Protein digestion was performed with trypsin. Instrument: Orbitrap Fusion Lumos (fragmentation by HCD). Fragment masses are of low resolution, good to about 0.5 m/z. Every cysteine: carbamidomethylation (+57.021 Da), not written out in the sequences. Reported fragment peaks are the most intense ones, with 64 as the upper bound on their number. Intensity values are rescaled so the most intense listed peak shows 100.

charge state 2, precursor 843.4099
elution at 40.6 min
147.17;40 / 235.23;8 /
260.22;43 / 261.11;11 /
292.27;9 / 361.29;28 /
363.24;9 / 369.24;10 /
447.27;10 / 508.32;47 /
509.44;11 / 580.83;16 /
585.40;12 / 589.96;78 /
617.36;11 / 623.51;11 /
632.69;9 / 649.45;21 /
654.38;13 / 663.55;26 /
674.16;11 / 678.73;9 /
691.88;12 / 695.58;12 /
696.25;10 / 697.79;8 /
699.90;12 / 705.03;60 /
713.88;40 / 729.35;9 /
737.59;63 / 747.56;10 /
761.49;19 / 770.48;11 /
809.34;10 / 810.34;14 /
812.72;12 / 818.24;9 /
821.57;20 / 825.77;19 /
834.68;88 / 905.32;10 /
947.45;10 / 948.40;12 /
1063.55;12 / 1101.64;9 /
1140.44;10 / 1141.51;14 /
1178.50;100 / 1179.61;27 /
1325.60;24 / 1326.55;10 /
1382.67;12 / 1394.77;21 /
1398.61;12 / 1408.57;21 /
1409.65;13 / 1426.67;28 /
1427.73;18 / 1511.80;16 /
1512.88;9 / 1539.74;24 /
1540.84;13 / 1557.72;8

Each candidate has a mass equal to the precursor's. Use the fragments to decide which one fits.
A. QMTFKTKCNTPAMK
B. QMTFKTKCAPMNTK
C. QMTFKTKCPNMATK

QMTFKTKCNTPAMK, listed as A.

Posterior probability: 0.95
Labelled peaks: 1178.50 [y10], 834.68 [precursor-18^2+], 589.96 [y10^2+], 737.59 [b6], 705.03 [b12^2+ or y12-18^2+], 508.32 [b4], 260.22 [b2], 147.17 [y1], 713.88 [y12^2+], 361.29 [b3], 1426.67 [y12], 1179.61 [y10 isotope], 663.55 [y11^2+], 1325.60 [y11], 1539.74 [b13], 821.57 [y7], 1427.73 [y12 isotope], 1540.84 [b13 isotope], 509.44 [b4 isotope], 770.48 [b13^2+ or y13-18^2+], 1326.55 [y11 isotope], 1557.72 [y13]